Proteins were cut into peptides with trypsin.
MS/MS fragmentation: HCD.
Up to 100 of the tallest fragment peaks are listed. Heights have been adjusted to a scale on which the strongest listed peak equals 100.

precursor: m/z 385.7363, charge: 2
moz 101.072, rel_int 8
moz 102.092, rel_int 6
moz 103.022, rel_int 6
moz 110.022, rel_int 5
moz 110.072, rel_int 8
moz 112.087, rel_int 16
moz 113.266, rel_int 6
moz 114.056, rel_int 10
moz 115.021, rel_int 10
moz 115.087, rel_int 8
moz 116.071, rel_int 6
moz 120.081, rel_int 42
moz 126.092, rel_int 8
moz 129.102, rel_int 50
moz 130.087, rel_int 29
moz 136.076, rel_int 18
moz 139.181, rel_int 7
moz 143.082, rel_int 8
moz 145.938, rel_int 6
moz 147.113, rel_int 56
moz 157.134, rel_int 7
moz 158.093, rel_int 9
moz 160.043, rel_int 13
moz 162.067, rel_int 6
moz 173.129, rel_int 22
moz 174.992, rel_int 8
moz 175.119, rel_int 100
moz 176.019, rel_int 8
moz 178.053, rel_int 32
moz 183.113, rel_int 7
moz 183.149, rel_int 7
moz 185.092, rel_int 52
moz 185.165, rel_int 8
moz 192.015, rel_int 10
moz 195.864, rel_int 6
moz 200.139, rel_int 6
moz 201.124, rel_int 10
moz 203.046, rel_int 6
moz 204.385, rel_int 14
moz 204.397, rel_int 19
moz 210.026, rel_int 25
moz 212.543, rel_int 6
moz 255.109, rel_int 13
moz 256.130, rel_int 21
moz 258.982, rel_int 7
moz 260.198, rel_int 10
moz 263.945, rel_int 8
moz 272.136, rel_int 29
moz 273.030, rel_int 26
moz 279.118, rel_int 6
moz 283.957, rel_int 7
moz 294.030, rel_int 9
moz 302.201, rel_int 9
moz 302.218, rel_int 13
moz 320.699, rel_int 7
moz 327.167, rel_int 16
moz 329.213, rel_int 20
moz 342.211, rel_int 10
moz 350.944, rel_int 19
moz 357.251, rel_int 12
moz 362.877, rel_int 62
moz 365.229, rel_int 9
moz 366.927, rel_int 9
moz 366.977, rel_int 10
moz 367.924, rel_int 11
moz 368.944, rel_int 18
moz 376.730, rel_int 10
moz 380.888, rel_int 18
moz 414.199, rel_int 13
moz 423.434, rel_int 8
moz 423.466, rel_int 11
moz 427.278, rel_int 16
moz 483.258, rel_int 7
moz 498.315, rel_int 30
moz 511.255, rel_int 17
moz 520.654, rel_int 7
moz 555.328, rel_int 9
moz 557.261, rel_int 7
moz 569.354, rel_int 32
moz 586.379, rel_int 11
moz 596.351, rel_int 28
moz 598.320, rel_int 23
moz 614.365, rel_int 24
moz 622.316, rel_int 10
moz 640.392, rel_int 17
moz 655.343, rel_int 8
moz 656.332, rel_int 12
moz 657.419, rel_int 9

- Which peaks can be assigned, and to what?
  175.119 -> y1 | 586.379 -> y5 | 657.419 -> y6 | 329.213 -> y6²⁺ | 114.056 -> b1 | 185.092 -> b2 | 256.130 -> b3 | 327.167 -> b4 | 596.351 -> b6 | 158.093 -> y1-NH3 | 427.278 -> y3-NH3 | 498.315 -> y4-NH3 | 569.354 -> y5-NH3 | 640.392 -> y6-NH3 | 320.699 -> y6-NH3²⁺ | 376.730 -> prec-H2O²⁺ | 112.087 -> imm(R-NH3)

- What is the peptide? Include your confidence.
  [+42.0106]-AAAALRR
Certainty: 0.98